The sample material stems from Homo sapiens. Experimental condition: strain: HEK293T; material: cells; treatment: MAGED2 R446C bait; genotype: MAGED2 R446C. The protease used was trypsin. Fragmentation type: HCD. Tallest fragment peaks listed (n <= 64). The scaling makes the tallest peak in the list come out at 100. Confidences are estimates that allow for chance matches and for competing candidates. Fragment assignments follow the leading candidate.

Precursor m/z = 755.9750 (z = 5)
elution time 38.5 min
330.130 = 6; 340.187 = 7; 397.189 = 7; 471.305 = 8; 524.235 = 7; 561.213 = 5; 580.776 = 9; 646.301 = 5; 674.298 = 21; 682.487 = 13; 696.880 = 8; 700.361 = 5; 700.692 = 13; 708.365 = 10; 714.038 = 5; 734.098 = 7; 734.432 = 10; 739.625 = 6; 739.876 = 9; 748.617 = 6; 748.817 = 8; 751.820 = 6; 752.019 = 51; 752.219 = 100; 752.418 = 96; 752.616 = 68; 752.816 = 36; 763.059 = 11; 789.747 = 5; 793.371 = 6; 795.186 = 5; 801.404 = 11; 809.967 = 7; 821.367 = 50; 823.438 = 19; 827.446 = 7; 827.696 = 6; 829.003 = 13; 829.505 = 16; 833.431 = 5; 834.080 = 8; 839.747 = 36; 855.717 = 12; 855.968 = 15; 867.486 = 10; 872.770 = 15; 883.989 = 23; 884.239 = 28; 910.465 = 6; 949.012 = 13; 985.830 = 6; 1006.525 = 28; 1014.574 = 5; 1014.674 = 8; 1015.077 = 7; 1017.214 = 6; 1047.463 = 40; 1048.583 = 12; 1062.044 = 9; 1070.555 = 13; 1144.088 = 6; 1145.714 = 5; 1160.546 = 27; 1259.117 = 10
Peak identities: y7 823.438, y9 +PK 1048.583, y12²⁺ +SKE 696.880, y14²⁺ +LI 809.967, y15²⁺ +D 867.486, y16²⁺ +Y 949.012, y17²⁺ +D 1006.525, y18²⁺ +Q 1070.555, y18³⁺ 714.038, y19²⁺ +F 1144.088, y19³⁺ 763.059, y20³⁺ +D 801.404, y21²⁺ +D 1259.117, y21³⁺ 839.747, y22³⁺ +V 872.770, y23³⁺ +L 910.465, y25³⁺ +PE 985.830, b4 561.213, b5 +L 674.298, b6 +F 821.367, b8 +PE 1047.463, b8²⁺ 524.235, b9 +L 1160.546, b9²⁺ 580.776, y18-NH3²⁺ 1062.044, a5 646.301, a6 793.371, internal-VDD 330.130, internal-PEL 340.187
Likeliest peptide: MYEHLFPELVDDFQDYDLISKEPKPFVFEGK
Assignment confidence: confident
Formula: C178H255N37O52S | Precursor mass error: +5.8 ppm | Bonds covered: 16 of 30 | From protein: Cytosolic carboxypeptidase 1 (AGTPBP1, Q9UPW5) | Measured neutral mass: 3774.839 Da | Stretches of unproven order: M1-H4, P7-E8, S20-E22, P23-K24, P25-K31